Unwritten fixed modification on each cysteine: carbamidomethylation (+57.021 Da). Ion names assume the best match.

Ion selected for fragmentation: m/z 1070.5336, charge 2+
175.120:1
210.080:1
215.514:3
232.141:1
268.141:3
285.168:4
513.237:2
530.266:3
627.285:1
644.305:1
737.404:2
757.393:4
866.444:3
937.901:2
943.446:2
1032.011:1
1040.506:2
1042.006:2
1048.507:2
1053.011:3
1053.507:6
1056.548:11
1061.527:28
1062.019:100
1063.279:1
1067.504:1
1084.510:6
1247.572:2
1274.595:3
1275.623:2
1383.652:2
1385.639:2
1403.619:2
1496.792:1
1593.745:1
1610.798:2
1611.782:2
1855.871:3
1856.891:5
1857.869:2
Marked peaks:
175.120 → y1
232.141 → y2
530.266 → y5
644.305 → y6
757.393 → y7
943.446 → y9
1056.548 → y10
1274.595 → y11
1855.871 → y17
285.168 → b2
737.404 → b7
866.444 → b8
1084.510 → b9
1383.652 → b12
1610.798 → b14
513.237 → y5-NH3
627.285 → y6-NH3
1385.639 → y12-H2O
268.141 → b2-NH3
1067.504 → b9-NH3
1593.745 → b14-NH3
1061.527 → parent-H2O(2+)
1062.019 → parent-NH3(2+)
Ranking: {"QRPGQGLEW[+31.9898]IGEINPSNGR": "probable, 90%"}
Theoretical neutral mass: 2139.0457 Da | Error: +3.2 ppm | Intensity explained: 82% | Cleavages seen: 10 of 18 | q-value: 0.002 | Observed mass: 2139.053 Da | Order taken from the database: Q1-R2, P3-L7, G11-E12, P15-N17

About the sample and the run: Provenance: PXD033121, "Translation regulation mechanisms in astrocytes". Organism of origin: Mus musculus. Proteolysis was carried out with trypsin. Fragment spectra were generated by HCD and measured on Q Exactive HF.